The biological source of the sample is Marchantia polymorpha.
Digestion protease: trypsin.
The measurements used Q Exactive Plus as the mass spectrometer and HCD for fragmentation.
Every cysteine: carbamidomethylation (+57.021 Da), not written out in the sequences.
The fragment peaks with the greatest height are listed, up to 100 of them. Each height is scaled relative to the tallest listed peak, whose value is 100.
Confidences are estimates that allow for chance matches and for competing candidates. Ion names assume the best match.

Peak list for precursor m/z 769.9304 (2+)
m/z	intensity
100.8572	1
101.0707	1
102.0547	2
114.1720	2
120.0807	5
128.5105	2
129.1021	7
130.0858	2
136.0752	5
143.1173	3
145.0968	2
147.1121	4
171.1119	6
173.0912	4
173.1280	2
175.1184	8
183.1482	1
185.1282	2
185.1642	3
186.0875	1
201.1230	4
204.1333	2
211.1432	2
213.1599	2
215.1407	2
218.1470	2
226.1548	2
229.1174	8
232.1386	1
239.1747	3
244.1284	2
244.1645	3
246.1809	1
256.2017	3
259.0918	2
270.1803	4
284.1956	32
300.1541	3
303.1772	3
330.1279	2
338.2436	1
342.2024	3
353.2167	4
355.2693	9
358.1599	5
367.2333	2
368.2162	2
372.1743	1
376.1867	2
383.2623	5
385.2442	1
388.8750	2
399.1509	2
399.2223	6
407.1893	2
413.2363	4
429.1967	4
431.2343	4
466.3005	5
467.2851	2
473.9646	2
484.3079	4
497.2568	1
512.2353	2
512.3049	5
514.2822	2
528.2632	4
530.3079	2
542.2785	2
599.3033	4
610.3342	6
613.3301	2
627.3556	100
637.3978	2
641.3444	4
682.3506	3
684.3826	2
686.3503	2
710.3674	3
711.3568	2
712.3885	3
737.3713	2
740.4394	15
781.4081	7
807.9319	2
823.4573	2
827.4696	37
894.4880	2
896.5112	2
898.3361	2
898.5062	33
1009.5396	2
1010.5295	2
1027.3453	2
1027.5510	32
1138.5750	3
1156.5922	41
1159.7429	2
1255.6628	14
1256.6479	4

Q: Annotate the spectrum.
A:
| m/z | ion |
|---|---|
| 101.07 | Q immonium |
| 102.05 | E immonium |
| 143.12 | a2 |
| 171.11 | b2 |
| 173.13 | int. SI-CO |
| 175.12 | y1 |
| 183.15 | int. IP-CO |
| 185.16 | int. IV-CO |
| 201.12 | int. SI |
| 211.14 | int. IP |
| 213.16 | int. IV |
| 229.12 | int. VE |
| 256.20 | a3 |
| 259.09 | int. EE |
| 270.18 | int. GIV |
| 284.20 | b3 |
| 303.18 | y2 |
| 330.13 | int. EEA |
| 342.20 | int. IVE |
| 355.27 | a4 |
| 358.16 | int. VEE |
| 383.26 | b4 |
| 399.22 | int. GIVE |
| 429.20 | int. VEEA |
| 431.23 | y3 |
| 484.31 | a5 |
| 512.30 | b5 |
| 514.28 | y9^2+ |
| 530.31 | y4 |
| 610.33 | y5-NH3 |
| 627.36 | y5 |
| 641.34 | b6 |
| 712.39 | b7 |
| 740.44 | y6 |
| 781.41 | b8-H2O |
| 827.47 | y7 |
| 894.49 | b9-H2O |
| 898.51 | y8 |
| 1009.54 | b10 |
| 1010.53 | y9-NH3 |
| 1027.55 | y9 |
| 1138.58 | y10-H2O |
| 1156.59 | y10 |
| 1255.66 | y11 |

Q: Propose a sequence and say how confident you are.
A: LGIVEEASIPVQQR
Certainty: firm
Alternatives: none in contention